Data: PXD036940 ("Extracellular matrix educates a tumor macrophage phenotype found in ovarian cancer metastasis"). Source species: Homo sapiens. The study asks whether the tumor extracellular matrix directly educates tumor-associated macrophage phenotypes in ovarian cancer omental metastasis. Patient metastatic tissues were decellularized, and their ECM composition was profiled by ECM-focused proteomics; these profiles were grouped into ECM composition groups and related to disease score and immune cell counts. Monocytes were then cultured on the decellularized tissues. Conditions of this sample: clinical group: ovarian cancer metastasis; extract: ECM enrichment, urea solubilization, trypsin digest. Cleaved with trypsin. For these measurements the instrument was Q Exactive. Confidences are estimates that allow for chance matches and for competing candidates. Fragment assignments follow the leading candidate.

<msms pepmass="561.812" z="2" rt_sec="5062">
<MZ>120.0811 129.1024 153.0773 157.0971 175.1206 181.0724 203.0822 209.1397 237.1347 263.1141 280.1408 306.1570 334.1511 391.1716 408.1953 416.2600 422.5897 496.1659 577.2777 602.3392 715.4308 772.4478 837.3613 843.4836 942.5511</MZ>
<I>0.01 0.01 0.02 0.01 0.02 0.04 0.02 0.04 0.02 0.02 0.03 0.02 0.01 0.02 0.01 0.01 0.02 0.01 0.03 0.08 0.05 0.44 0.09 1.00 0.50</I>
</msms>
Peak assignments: 843.4836 y8, 942.5511 y9, 772.4478 y7, 602.3392 y5, 715.4308 y6, 181.0724 b1, 280.1408 b2, 153.0773 a1, 175.1206 y1, 416.2600 y4, 408.1953 b4
Best match: [+43.0058]-HVAGLWAGLR, fairly high
Elemental formula: C51H79N17O12
Calculated monoisotopic mass: 1121.6094 Da
Share of listed intensity explained: 87%
Organism: Homo sapiens
Measured neutral mass: 1121.609 Da